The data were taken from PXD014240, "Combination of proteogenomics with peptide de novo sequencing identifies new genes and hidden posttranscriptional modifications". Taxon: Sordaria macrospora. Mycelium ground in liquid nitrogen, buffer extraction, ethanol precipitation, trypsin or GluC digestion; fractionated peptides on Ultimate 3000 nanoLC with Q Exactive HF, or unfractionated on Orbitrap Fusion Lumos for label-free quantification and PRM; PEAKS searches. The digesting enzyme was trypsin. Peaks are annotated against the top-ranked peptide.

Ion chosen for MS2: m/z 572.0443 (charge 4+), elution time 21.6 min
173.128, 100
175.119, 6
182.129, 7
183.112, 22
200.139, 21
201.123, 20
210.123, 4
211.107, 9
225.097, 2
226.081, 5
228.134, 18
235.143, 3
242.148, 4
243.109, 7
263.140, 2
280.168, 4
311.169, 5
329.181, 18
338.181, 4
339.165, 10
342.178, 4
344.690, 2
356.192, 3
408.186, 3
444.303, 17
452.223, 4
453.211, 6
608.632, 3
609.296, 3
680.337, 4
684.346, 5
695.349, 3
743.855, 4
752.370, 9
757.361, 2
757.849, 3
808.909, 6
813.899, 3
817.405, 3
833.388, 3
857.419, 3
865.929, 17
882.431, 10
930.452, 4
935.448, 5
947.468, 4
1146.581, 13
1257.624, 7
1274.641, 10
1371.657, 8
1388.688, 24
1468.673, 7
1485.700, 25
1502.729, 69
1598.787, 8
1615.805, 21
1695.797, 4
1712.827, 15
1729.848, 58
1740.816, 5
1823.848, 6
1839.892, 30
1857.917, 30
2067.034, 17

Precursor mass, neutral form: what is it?
Subtract 1.00728 from the m/z and multiply the result by 4: 2284.148 Da.

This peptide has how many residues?
19 residues.

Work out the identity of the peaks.
175.12 -> y1; 444.30 -> y3; 280.17 -> y4++; 344.69 -> y5++; 817.41 -> y6; 1146.58 -> y9; 1274.64 -> y10; 1388.69 -> y11; 1502.73 -> y12; 1615.81 -> y13; 1729.85 -> y14; 1857.92 -> y15; 201.12 -> b2; 329.18 -> b3; 1257.62 -> y10-NH3; 1371.66 -> y11-NH3; 1485.70 -> y12-NH3; 1598.79 -> y13-NH3; 1712.83 -> y14-NH3; 1839.89 -> y15-H2O; 2067.03 -> y17-H2O; 183.11 -> b2-H2O; 311.17 -> b3-H2O; 1823.85 -> b16-H2O; 173.13 -> a2; 200.14 -> internal QV-CO; 228.13 -> internal QV; 242.15 -> internal LQ; 243.11 -> internal QN; 342.18 -> internal VQN; 356.19 -> internal QVQ

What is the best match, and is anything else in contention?
SLQVQNINNQSNKEEDRLR
Confidence: 0.99
Other possibilities: none found

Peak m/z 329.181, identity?
m/z 329.181: b3, the first 3 residues (SLQ), charge 1+.

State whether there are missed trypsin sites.
2; cleavage was missed after K13 and R17.